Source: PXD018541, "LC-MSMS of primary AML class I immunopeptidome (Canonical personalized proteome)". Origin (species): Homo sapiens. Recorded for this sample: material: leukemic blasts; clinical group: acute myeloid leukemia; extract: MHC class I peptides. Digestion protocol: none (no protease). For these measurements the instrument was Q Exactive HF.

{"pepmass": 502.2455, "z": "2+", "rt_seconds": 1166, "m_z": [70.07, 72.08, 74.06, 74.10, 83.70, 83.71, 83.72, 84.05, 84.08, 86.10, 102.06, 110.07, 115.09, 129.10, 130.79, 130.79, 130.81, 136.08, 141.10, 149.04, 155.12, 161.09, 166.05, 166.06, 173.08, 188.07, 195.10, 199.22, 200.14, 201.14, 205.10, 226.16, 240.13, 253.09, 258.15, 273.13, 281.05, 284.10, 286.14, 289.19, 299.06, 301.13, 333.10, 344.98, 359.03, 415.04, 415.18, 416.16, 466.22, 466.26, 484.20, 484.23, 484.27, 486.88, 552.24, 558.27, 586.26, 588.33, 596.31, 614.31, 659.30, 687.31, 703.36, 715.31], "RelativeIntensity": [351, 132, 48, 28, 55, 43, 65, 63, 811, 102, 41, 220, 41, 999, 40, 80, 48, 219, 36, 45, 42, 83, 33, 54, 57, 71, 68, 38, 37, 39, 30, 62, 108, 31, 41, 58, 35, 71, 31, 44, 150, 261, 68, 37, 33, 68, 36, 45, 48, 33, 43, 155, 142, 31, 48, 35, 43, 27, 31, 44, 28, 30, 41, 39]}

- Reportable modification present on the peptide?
  No, there is none to report.

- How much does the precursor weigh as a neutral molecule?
  Multiplying (m/z − 1.00728) by 2 gives a neutral mass of 1002.476 Da.

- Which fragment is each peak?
  161.09  y(2)
289.19  y(3)
588.33  y(6)
703.36  y(7)
301.13  b(2)
416.16  b(3)
586.26  b(5)
715.31  b(6)
273.13  a(2)
558.27  a(5)
687.31  a(6)
84.05  immonium E-H2O
84.08  immonium K-NH3
86.10  immonium L/I
102.06  immonium E
110.07  immonium H
136.08  immonium Y

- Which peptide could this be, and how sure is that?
  YHDGIEKAA (high)

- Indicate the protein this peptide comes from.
  Kinetochore protein Nuf2 (NUF2, Q9BZD4), residues 433 to 441.

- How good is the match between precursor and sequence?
  The theoretical m/z is 502.2458, which gives an error of -0.6 ppm.

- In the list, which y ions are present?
  y2, y3, y6 and y7.

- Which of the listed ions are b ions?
  b2, b3, b5 and b6.